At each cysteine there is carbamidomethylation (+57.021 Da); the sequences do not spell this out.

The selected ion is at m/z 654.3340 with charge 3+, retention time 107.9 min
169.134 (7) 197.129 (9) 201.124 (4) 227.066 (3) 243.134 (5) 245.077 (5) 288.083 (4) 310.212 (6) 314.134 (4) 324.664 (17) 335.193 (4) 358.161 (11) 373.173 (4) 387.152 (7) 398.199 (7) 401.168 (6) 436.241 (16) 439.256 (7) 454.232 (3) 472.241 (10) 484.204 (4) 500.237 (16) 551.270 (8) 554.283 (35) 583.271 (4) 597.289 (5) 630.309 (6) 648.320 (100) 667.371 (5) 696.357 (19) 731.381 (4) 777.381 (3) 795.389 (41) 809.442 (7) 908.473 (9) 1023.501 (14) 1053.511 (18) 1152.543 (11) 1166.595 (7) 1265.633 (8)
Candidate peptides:
1. VGN[Deamidated]DIPVLEDLFPDTSTK (prob. 0.95)
PTMs: deamidation on N3
Elemental formula: C87H137N19O32
Theoretical neutral mass: 1959.9677 Da
Precursor mass error: +6.4 ppm
Bonds covered: 12 of 17
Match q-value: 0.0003
Protein match: 5'-3' exoribonuclease 1 (XRN1, P22147)
Position in protein: 1068-1085
Organism: Saccharomyces cerevisiae
Precursor neutral mass: 1959.980 Da
Residues the ladder does not order: V1-D4, S16-K18
Peak labels: y3 335.193; y4 436.241; y5 551.270; y6 648.320; y6^2 324.664; y7 795.389; y7^2 398.199; y8 908.473; y9 1023.501; y10 1152.543; y11 1265.633; y13^2 731.381; b4 387.152; b5 500.237; b6 597.289; b7 696.357; b8 809.442; b10 1053.511; b11 1166.595; y6-18 630.309; y7-18 777.381; a5 472.241; PV-28 internal 169.134; PV internal 197.129; ED-18 internal 227.066; LE internal 243.134; ED internal 245.077; GN[Deamidated]D internal 288.083; IPV internal 310.212; PDT internal 314.134; LED internal 358.161; GN[Deamidated]DI internal 401.168; PVLE internal 439.256; PVLED internal 554.283; PVLEDL internal 667.371

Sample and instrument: Species sampled: Saccharomyces cerevisiae. Sample details: treatment: anti-FLAG pull-down (bait Xrn1-FLAG); extract: SDS-PAGE in-gel tryptic digest. enzyme=trypsin. The instrument was Q Exactive, and the fragmentation method was HCD.